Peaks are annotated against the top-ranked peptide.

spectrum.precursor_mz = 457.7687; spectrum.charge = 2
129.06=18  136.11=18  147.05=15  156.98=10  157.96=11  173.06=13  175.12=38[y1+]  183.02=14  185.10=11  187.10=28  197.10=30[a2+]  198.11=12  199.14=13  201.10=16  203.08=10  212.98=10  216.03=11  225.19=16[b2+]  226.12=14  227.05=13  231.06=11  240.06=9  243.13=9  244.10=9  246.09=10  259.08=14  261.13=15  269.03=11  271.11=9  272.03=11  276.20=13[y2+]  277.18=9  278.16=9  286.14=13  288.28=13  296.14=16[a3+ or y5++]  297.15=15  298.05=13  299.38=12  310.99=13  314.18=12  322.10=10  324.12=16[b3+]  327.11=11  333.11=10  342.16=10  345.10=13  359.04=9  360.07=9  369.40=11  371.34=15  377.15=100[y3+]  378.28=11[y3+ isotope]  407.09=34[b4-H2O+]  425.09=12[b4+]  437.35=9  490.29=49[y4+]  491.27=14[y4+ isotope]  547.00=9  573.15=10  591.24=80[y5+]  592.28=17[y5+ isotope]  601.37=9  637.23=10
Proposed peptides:
* [Ammonia-loss]-QLVTITTR: confident, 99%
Formula: C40H71N11O13
Calculated monoisotopic mass: 913.5233 Da
Mass error: -0.5 ppm
Intensity explained: 43%
Bond coverage: 6 of 7
Order not shown by the fragments: Q1-L2

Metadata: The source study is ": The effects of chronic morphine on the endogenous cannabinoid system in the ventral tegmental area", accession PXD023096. The sample material stems from Rattus norvegicus. Experimental condition: strain: Sprague Dawley; material: ventral tegmental area tissue; extract: RIPA lysate, SDS-PAGE in-gel trypsin digest. The measurements were made on Orbitrap Fusion Lumos. Fragment tolerance: 0.5 m/z.